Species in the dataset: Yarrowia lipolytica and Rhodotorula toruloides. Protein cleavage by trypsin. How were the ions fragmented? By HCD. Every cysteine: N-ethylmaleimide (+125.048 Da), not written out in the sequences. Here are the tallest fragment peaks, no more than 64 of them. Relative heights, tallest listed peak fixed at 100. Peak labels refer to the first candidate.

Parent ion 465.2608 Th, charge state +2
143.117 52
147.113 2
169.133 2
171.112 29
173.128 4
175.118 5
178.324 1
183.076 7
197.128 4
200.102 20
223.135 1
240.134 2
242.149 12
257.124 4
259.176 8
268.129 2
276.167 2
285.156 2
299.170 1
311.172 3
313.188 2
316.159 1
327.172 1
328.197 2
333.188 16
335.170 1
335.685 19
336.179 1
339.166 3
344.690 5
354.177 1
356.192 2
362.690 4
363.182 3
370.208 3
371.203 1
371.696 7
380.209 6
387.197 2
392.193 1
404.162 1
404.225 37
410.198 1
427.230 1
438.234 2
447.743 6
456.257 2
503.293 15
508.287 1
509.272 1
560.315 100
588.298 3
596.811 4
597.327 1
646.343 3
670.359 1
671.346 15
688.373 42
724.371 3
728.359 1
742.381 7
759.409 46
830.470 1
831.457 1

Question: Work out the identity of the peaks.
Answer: 560.315 = y6, 143.117 = a2, 759.409 = y8, 688.373 = y7, 404.225 = y4, 171.112 = b2, 200.102 = internal AQ, 335.685 = y7-H2O++, 333.188 = y3, 503.293 = y5, 671.346 = y7-NH3, 242.149 = b3, 371.696 = y8-NH3++, 742.381 = y8-NH3, 380.209 = y8++, 344.690 = y7++, 175.118 = y1, 257.124 = internal AQG, 370.208 = b4, 456.257 = precursor-H2O++, 387.197 = y4-NH3, 356.192 = internal AQGV, 285.156 = internal QGV, 276.167 = y2, 313.188 = internal LAQ, 427.230 = b5, 316.159 = y3-NH3, 371.203 = y8-H2O++, 509.272 = b6-NH3, 670.359 = y7-H2O, 336.179 = y7-NH3++, 508.287 = b6-H2O

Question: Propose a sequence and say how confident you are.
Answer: GLAQGVAGTR (99%)